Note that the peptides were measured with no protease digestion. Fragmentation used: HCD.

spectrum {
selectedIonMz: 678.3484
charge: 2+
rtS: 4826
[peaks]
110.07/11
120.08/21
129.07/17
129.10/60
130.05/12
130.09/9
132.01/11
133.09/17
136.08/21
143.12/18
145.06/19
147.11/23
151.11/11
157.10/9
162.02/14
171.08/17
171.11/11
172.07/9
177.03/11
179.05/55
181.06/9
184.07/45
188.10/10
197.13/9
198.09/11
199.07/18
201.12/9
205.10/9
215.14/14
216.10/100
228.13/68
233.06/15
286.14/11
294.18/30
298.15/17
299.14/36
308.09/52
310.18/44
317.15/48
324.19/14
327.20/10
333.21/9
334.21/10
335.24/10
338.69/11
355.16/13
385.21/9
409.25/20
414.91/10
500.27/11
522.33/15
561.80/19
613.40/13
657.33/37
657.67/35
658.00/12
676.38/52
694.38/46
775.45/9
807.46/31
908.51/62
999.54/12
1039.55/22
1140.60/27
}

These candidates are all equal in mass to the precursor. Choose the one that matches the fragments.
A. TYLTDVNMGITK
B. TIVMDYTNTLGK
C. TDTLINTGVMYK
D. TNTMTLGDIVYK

TNTMTLGDIVYK, option D. Ion matches (b and y): 1 for A, 2 for B, 2 for C and 11 for D.

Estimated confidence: 99%
Fragment annotation: {"147.11": "y1+", "310.18": "y2+", "409.25": "y3+", "522.33": "y4+", "694.38": "y6+", "807.46": "y7+", "908.51": "y8+", "1039.55": "y9+", "1140.60": "y10+", "216.10": "b2+", "317.15": "b3+", "129.10": "y1-H2O+", "130.09": "y1-NH3+", "561.80": "y10-H2O++", "198.09": "b2-H2O+", "199.07": "b2-NH3+", "299.14": "b3-H2O+", "188.10": "a2+", "143.12": "int. LG-CO", "171.11": "int. LG", "197.13": "int. TL-H2O", "215.14": "int. TL", "286.14": "int. LGD", "385.21": "int. GDIV", "136.08": "imm. Y"}